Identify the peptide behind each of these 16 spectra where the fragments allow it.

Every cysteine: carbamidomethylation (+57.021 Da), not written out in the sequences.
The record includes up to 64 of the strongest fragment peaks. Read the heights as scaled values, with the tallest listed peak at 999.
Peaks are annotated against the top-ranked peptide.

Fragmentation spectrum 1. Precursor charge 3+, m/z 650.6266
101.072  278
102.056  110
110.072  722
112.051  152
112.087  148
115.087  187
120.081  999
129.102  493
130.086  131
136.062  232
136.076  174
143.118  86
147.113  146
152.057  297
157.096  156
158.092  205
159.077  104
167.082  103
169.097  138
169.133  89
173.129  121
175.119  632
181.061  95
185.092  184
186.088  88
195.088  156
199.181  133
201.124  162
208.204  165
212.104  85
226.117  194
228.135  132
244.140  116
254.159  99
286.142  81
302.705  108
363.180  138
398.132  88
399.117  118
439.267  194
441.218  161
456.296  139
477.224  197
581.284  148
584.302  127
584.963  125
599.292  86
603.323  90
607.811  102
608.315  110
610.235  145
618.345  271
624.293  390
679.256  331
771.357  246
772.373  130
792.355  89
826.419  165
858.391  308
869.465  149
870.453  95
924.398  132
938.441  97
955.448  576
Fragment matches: 175.119: y1 +R; 363.180: y3 +MG; 477.224: y4 +N; 624.293: y5 +F; 771.357: y6 +F; 858.391: y7 +S; 955.448: y8 +P; 244.140: b2 +RS; 610.235: b5 +S[+79.9663]QA; 924.398: b8 +SLN; 158.092: y1-NH3; 441.218: b4-H3PO4; 599.292: b6-H3PO4; 679.256: b6-H2O; 826.419: b8-H3PO4; 101.072: immonium Q; 112.087: immonium R-NH3; 120.081: immonium F
Assignment: RSS[+79.9663]QASLNAPSFFNMGR
Probability correct: 0.90
Lower-ranked matches: RS[+79.9663]SQASLNAPSFFNMGR (0.10)
Formula: C79H125N26O28PS | Precursor error: -1.8 ppm

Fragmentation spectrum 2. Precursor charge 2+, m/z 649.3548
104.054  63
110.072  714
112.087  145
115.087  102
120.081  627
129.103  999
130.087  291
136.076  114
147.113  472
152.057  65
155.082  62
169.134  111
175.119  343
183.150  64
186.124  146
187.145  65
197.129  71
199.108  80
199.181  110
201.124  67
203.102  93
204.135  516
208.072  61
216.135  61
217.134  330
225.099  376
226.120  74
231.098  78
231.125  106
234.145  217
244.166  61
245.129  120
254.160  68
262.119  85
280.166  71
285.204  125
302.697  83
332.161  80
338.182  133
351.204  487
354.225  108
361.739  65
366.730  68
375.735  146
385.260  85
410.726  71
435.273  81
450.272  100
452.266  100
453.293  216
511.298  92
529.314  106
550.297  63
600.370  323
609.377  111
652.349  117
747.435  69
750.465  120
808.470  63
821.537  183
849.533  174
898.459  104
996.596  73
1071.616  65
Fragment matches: 147.113: y1 +K; 204.135: y2 +G; 351.204: y3 +F; 450.272: y4 +V; 747.435: y7 +PTV; 285.204: b2 +RK; 129.103: y1-H2O; 130.087: y1-NH3; 186.124: y2-H2O; 354.225: b3-H3PO4; 453.293: b4-H3PO4; 750.465: b7-H3PO4; 375.735: b7-H3PO4++; 849.533: b8-H3PO4; 996.596: b9-H3PO4; 600.370: precursor-H3PO4++; 112.087: immonium R-NH3; 120.081: immonium F
Assignment: RKS[+79.9663]VPTVVFGK
Probability correct: 0.98
Lower-ranked matches: -
Formula: C56H97N16O17P | Precursor error: -0.4 ppm

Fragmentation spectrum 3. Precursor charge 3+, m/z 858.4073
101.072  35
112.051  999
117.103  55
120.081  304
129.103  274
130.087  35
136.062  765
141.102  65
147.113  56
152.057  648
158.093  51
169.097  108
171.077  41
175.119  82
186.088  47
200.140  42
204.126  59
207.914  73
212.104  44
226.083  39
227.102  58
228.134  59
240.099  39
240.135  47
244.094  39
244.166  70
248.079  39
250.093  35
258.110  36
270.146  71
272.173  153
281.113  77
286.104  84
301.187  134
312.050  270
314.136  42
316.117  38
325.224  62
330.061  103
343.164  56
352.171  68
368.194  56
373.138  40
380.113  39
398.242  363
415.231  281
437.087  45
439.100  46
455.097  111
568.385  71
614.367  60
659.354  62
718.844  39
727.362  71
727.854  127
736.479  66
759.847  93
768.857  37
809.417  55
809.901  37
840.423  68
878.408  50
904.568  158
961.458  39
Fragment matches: 147.113: y1 +K; 244.166: y2 +P; 568.385: y5 +PVK; 736.479: y7 +PA; 904.568: y9 +PA; 129.103: y1-H2O; 130.087: y1-NH3; 286.104: b3-H2O; 373.138: b4-H2O; 101.072: immonium Q
Assignment: DSTSSTPESSAPAAQT[+79.9663]APAPAPVKPK
Probability correct: 0.40
Lower-ranked matches: DSTSST[+79.9663]PESSAPAAQTAPAPAPVKPK (0.10); another sequence or form (0.50)

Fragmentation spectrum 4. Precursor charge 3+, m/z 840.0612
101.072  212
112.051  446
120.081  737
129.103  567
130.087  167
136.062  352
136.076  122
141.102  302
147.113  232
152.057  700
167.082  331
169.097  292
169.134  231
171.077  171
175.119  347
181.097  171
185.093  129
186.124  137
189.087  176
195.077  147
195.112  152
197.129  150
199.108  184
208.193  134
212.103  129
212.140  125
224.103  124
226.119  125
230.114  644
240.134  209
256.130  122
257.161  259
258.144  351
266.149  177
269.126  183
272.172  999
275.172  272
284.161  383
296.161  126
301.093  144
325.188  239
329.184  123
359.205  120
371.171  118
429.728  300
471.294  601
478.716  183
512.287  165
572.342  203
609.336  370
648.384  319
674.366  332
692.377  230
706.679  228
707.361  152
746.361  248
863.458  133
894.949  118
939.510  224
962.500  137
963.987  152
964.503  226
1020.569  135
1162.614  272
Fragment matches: 175.119: y1 +R; 272.172: y2 +P; 359.205: y3 +S; 230.114: b2 +TQ; 329.184: b3 +V; 212.103: b2-H2O; 101.072: immonium Q
Assignment: TQVPPETGDSADTT[+79.9663]PAPTIVTSPR
Probability correct: 0.30
Lower-ranked matches: TQVPPETGDSADT[+79.9663]TPAPTIVTSPR (0.10); TQVPPETGDSADTTPAPT[+79.9663]IVTSPR (0.10); another sequence or form (0.50)

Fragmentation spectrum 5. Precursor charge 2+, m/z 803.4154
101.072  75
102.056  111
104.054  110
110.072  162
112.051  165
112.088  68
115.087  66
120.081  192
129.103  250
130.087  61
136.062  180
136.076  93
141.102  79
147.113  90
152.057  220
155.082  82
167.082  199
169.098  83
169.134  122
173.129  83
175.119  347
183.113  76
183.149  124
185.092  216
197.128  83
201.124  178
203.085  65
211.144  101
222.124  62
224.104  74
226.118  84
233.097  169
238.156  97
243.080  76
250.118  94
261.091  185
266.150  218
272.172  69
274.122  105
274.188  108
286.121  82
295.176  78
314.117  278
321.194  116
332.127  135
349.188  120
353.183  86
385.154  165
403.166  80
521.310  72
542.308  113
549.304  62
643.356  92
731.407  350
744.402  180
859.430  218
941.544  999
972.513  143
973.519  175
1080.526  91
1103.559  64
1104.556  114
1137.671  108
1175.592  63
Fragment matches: 175.119: y1 +R; 731.407: y7; 941.544: y9 +PL; 1137.671: y11 +PV; 201.124: b2 +IS; 183.113: b2-H2O; 173.129: a2; 112.088: immonium R-NH3
Assignment: ISTS[+79.9663]PVPLPTTSIGR
Probability correct: 0.75
Lower-ranked matches: IST[+79.9663]SPVPLPTTSIGR (0.15)

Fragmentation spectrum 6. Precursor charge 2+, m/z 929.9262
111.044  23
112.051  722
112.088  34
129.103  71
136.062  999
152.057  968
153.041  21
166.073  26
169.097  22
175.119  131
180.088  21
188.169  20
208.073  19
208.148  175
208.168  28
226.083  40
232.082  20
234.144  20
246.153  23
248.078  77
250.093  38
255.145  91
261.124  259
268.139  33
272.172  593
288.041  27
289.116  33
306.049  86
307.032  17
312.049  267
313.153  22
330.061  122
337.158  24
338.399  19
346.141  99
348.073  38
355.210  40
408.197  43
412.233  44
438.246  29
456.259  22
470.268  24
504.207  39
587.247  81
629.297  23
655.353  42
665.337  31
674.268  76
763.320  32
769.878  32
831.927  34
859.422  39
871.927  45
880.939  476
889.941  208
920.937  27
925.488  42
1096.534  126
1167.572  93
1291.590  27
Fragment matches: 175.119: y1 +R; 272.172: y2 +P; 470.268: y4 +PT; 655.353: y6 +AN; 1096.534: y10; 1167.572: y11 +A; 268.139: b2 +[-17.0265]-QR; 763.320: b7; 255.145: y2-NH3; 355.210: y3-H2O; 337.158: b3-H3PO4; 408.197: b4-H3PO4; 674.268: b6-H2O; 665.337: b7-H3PO4; 1291.590: b13-H3PO4; 880.939: precursor-H3PO4++; 313.153: int PNT; 112.088: immonium R-NH3
Assignment: [-17.0265]-QRS[+79.9663]ASVAPNTEANPTPR
Probability correct: 0.85
Lower-ranked matches: [-17.0265]-QRSAS[+79.9663]VAPNTEANPTPR (0.15)
Formula: C73H120N25O30P | Precursor error: +0.4 ppm

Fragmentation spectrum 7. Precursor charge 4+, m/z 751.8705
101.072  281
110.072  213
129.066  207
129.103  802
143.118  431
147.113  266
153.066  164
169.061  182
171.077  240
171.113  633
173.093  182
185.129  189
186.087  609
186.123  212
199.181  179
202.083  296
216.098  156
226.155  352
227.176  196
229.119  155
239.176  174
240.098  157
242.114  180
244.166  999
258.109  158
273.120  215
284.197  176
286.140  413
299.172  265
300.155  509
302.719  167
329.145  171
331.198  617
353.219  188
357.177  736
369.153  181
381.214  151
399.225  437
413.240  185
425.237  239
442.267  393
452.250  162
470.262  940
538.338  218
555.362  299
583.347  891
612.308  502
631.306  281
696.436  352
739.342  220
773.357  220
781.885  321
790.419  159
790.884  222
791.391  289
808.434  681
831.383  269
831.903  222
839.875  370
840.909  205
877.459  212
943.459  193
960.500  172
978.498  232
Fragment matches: 147.113: y1 +K; 244.166: y2 +P; 331.198: y3 +S; 612.308: y6 +GSH; 808.434: y8 +PV; 631.306: y12++; 739.342: y14++ +TD; 839.875: y16++ +SN; 171.113: b2 +LG; 284.197: b3 +L; 399.225: b4 +D; 470.262: b5 +A; 583.347: b6 +I; 696.436: b7 +L; 129.103: y1-H2O; 226.155: y2-H2O; 790.419: y8-H2O; 877.459: y9-H3PO4; 978.498: y10-H3PO4; 790.884: y16-H3PO4++; 381.214: b4-H2O; 452.250: b5-H2O; 143.118: a2; 442.267: a5; 173.093: int TA; 185.129: int AI; 186.087: int GQ; 186.123: int GK; 199.181: int IL-CO; 202.083: int SN; 216.098: int QS; 227.176: int IL; 229.119: int LD; 273.120: int GQS; 286.140: int GLD; 299.172: int LGQ; 300.155: int LDA; 357.177: int GLDA; 369.153: int GSHS; 413.240: int LDAI; 101.072: immonium Q; 110.072: immonium H; 791.391: y16-H3PO4++ isotope
Assignment: LGLDAILGQSSTAVSNTDGKTS[+79.9663]PVGSHSPK
Probability correct: 0.95
Lower-ranked matches: -
Formula: C123H207N36O49P | Precursor error: -0.7 ppm

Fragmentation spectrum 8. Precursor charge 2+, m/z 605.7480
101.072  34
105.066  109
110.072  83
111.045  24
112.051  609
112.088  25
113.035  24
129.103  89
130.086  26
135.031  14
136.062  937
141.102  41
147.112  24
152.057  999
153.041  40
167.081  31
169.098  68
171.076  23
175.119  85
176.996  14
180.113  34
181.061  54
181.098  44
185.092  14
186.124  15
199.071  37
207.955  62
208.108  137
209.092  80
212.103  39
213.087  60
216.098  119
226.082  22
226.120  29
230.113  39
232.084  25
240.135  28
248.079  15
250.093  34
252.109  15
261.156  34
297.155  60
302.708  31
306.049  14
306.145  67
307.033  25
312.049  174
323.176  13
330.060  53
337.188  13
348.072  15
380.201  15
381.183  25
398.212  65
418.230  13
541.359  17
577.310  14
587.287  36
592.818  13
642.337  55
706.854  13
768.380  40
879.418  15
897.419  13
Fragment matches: 147.112: y1 +K; 261.156: y2 +N; 398.212: y3 +H; 642.337: y5 +PF; 216.098: b2 +SQ; 129.103: y1-H2O; 130.086: y1-NH3; 768.380: y7-H3PO4; 897.419: y8-H3PO4; 199.071: b2-NH3; 101.072: immonium Q; 110.072: immonium H
Assignment: SQEGS[+79.9663]PFHNK
Probability correct: 0.90
Lower-ranked matches: -
Formula: C48H72N15O20P | Precursor error: -0.1 ppm

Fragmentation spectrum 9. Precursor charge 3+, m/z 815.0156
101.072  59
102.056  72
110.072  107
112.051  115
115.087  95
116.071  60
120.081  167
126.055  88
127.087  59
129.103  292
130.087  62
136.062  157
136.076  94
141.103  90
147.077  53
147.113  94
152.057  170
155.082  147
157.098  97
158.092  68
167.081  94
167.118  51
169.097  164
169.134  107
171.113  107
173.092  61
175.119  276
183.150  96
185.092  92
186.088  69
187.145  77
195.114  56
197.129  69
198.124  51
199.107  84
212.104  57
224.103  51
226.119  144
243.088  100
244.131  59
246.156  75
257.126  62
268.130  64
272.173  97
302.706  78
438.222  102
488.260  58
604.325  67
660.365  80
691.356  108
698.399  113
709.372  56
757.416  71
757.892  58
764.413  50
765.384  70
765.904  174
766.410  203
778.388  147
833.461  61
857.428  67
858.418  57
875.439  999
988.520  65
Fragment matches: 175.119: y1 +R; 246.156: y2 +A; 604.325: y5 +ATW; 691.356: y6 +S; 778.388: y7 +S; 875.439: y8 +P; 438.222: y8++; 988.520: y9 +L; 158.092: y1-NH3; 857.428: y8-H2O; 858.418: y8-NH3; 147.077: a2; 226.119: int GPA; 102.056: immonium E
Assignment: SSSKEES[+79.9663]ENGDGPALPSSATWAR
Probability correct: 0.45
Lower-ranked matches: S[+79.9663]SSKEESENGDGPALPSSATWAR (0.20); SS[+79.9663]SKEESENGDGPALPSSATWAR (0.15); SSS[+79.9663]KEESENGDGPALPSSATWAR (0.10)

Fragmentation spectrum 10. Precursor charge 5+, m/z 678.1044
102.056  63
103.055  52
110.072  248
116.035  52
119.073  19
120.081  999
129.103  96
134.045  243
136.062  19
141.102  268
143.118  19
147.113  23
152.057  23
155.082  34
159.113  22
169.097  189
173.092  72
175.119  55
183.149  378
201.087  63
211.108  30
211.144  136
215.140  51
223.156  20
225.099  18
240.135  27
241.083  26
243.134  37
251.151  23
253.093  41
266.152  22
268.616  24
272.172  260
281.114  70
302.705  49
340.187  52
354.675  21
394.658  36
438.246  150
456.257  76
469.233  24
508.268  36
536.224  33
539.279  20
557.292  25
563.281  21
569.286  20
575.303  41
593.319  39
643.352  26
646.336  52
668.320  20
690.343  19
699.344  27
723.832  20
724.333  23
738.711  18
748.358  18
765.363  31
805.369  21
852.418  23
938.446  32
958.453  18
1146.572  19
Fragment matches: 175.119: y1 +R; 272.172: y2 +P; 536.224: y4 +PS[+79.9663]; 268.616: y4++; 225.099: y5+++ +H; 394.658: y6++ +D; 169.097: b2 +PA; 266.152: b3 +P; 438.246: y4-H3PO4; 575.303: y5-H3PO4; 141.102: a2; 340.187: int PIE; 469.233: int PIEE; 102.056: immonium E; 110.072: immonium H
Assignment: PAPIEEGSNT[+79.9663]PGRQSPGHHIELVDDHPS[+79.9663]PR
Probability correct: 0.45
Lower-ranked matches: PAPIEEGSNTPGRQS[+79.9663]PGHHIELVDDHPS[+79.9663]PR (0.25); PAPIEEGS[+79.9663]NTPGRQSPGHHIELVDDHPS[+79.9663]PR (0.20)

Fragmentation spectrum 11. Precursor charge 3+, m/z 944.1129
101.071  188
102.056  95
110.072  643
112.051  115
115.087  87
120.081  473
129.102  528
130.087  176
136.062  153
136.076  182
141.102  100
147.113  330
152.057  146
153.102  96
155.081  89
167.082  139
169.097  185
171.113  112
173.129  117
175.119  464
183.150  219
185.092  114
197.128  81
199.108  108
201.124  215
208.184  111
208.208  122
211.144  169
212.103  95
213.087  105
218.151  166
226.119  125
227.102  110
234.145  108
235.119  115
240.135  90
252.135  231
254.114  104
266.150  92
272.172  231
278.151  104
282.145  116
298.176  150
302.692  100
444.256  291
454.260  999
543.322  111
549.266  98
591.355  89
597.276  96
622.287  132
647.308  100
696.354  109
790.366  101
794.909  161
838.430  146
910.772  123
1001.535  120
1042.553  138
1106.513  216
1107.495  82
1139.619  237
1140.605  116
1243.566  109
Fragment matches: 147.113: y1 +K; 234.145: y2 +S; 591.355: y5 +PLF; 1042.553: y9; 1139.619: y10 +P; 185.092: b2 +[+42.0106]-AA; 282.145: b3 +P; 1106.513: b10; 1243.566: b11 +H; 622.287: b11++; 129.102: y1-H2O; 130.087: y1-NH3; 167.082: b2-H2O; 549.266: int PPPEQ; 597.276: int PYQAH; 101.071: immonium Q; 102.056: immonium E; 110.072: immonium H; 120.081: immonium F; 136.076: immonium Y
Assignment: [+42.0106]-AAPMPHPYQAHVPAT[+79.9663]PPPEQPLFSK
Probability correct: 0.90
Lower-ranked matches: -
Formula: C128H189N32O37PS | Precursor error: -6.4 ppm

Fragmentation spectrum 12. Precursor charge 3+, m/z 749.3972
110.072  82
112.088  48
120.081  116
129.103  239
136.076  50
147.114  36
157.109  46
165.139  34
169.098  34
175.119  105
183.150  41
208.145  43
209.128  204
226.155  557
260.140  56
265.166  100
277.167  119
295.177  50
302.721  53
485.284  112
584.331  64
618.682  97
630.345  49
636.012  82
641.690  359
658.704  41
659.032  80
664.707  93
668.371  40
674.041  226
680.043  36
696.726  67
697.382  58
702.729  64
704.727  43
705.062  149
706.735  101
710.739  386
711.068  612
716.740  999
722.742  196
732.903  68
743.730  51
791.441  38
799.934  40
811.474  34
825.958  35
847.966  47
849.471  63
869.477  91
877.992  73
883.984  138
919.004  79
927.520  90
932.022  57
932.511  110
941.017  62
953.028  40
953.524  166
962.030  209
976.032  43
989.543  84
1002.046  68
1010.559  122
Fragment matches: 175.119: y1 +R; 485.284: y5; 584.331: y12++; 877.992: y18++; 927.520: y19++ +V; 618.682: y19+++; 226.155: b2 +KP; 157.109: y1-H2O; 732.903: y15-NH3++; 825.958: y17-NH3++; 869.477: y18-NH3++; 919.004: y19-NH3++; 962.030: y20-H3PO4++; 1010.559: y21-H3PO4++; 208.145: b2-H2O; 209.128: b2-NH3; 295.177: b3-H3PO4; 668.371: b14-H3PO4++; 716.740: precursor-H3PO4+++; 112.088: immonium R-NH3
Assignment: KPS[+79.9663]VSSVGTRPSIGATRPVGGR
Probability correct: 0.85
Lower-ranked matches: another sequence or form (0.15)
Formula: C91H161N32O32P | Precursor error: +0.2 ppm

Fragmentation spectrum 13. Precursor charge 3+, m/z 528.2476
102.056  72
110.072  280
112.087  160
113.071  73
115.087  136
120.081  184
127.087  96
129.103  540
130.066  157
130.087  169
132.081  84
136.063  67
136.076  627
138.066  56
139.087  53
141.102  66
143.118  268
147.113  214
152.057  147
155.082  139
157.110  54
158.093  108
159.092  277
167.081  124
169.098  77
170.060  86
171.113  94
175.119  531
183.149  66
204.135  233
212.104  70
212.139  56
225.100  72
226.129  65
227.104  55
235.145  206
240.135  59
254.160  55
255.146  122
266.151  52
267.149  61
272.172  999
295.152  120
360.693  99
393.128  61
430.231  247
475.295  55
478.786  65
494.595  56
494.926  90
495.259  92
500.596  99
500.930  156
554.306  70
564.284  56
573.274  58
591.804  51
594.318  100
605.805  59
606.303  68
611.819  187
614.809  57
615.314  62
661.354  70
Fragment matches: 147.113: y1 +K; 204.135: y2 +G; 430.231: y4 +PE; 606.303: y12++; 129.103: y1-H2O; 130.087: y1-NH3; 102.056: immonium E; 110.072: immonium H; 136.076: immonium Y
Assignment: KY[+79.9663]TSQSHAAVPEGK
Probability correct: 0.85
Lower-ranked matches: another sequence or form (0.15)
Formula: C65H104N19O25P | Precursor error: +1.3 ppm

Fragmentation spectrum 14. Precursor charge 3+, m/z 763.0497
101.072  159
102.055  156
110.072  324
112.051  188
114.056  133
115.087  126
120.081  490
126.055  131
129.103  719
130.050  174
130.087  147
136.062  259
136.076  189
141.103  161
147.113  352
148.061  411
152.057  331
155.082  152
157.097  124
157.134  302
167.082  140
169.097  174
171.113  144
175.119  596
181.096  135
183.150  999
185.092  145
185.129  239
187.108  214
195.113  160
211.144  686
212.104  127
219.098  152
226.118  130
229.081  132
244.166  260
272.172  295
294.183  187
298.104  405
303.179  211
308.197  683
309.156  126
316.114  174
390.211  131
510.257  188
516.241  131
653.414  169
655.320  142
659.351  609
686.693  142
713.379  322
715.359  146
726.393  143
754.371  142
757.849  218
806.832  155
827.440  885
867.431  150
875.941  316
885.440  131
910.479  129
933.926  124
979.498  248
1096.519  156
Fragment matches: 175.119: y1 +R; 303.179: y3 +AG; 659.351: y7; 827.440: y9 +PA; 933.926: y18++; 211.144: b2 +LP; 308.197: b3 +P; 910.479: y10-H3PO4; 979.498: b20-H3PO4++; 183.150: a2; 101.072: immonium Q; 102.055: immonium E
Assignment: LPPIPTTSEKQST[+79.9663]PAPSTAAGR
Probability correct: 0.75
Lower-ranked matches: LPPIPTTSEKQS[+79.9663]TPAPSTAAGR (0.10); another sequence or form (0.15)

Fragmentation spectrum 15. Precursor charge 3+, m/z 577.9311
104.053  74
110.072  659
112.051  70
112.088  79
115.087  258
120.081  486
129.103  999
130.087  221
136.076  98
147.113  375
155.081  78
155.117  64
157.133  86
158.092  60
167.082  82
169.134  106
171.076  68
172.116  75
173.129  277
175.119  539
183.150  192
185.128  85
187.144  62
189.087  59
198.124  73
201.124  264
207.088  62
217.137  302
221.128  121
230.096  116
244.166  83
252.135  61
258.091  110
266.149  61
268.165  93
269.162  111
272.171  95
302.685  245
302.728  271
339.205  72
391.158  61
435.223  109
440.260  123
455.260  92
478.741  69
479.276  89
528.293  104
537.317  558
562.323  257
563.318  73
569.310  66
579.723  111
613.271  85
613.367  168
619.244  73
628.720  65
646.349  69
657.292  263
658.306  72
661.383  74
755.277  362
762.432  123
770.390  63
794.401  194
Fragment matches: 175.119: y1 +R; 272.171: y2 +P; 440.260: y4 +PA; 537.317: y5 +P; 269.162: y5++; 794.401: y7 +PC; 201.124: b2 +SL; 158.092: y1-NH3; 173.129: a2; 266.149: int PPA; 112.088: immonium R-NH3
Assignment: SLS[+79.9663]NIDDIPCPPAPR
Probability correct: 0.85
Lower-ranked matches: another sequence or form (0.15)
Formula: C70H115N20O27PS | Precursor error: +0.9 ppm

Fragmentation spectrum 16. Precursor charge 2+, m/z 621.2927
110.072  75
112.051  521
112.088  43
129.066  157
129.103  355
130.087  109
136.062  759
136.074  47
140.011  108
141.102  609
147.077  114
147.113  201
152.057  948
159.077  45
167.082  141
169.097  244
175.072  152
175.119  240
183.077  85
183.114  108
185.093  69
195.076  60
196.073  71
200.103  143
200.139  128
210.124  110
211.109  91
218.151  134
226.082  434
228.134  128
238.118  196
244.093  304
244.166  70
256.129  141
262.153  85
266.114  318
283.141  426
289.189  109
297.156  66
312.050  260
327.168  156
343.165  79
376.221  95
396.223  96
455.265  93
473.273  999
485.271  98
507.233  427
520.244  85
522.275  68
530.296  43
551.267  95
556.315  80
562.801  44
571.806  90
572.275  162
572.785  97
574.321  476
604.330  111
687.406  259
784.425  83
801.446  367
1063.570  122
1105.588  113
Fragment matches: 147.113: y1 +K; 218.151: y2 +A; 289.189: y3 +A; 376.221: y4 +S; 473.273: y5 +P; 574.321: y6 +T; 687.406: y7 +L; 801.446: y8 +N; 175.072: b2 +SS; 129.103: y1-H2O; 130.087: y1-NH3; 200.139: y2-H2O; 455.265: y5-H2O; 556.315: y6-H2O; 784.425: y8-NH3; 485.271: y10-H3PO4++; 244.093: b3-H3PO4; 343.165: b4-H3PO4; 147.077: a2; 238.118: int PSA-H2O; 256.129: int PSA; 327.168: int PSAA
Assignment: SSS[+79.9663]VNLTPSAAK
Probability correct: 0.95
Lower-ranked matches: -
Formula: C48H85N14O22P | Precursor error: +0.6 ppm

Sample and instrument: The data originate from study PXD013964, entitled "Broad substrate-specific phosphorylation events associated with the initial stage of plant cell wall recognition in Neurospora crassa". Source species: Neurospora crassa. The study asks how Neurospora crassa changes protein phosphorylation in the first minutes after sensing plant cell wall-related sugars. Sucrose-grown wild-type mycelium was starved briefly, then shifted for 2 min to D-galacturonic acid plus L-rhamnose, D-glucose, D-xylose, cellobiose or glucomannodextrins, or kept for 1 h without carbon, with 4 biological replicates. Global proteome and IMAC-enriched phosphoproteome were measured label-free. The digestion used trypsin. These spectra were measured on Q Exactive.